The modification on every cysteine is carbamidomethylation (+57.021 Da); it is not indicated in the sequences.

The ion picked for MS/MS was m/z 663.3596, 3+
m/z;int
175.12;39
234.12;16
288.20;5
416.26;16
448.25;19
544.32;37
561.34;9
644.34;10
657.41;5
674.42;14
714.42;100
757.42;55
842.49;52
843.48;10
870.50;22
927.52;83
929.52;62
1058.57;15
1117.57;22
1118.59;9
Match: SRLEGTLLGMSQGLQQLR at M+1 - very likely, 85%; alternatively something else - long shot, 15%
Molecular formula: C83H147N27O27S
Intensity explained: 87%
Precursor neutral mass: 1987.057 Da (M+1 peak)
Order not shown by the fragments: S1-T6
Matched peaks:
175.12  y1
288.20  y2
416.26  y3
544.32  y4
644.34  b6
657.41  y5
714.42  y6
757.42  b7
842.49  y7
870.50  b8
927.52  b9
929.52  y8
1058.57  b10
1117.57  y10

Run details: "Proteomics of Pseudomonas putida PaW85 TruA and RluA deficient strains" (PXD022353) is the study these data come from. organism=Pseudomonas putida KT2440. Conditions of this sample: strain: PaW85 (KT2440 isogenic); material: whole cells; genotype: wild type; medium: M9 glucose + casamino acids; time: mid-log phase. Proteolytic enzyme: trypsin. Measurements were performed with LTQ Orbitrap XL as the instrument.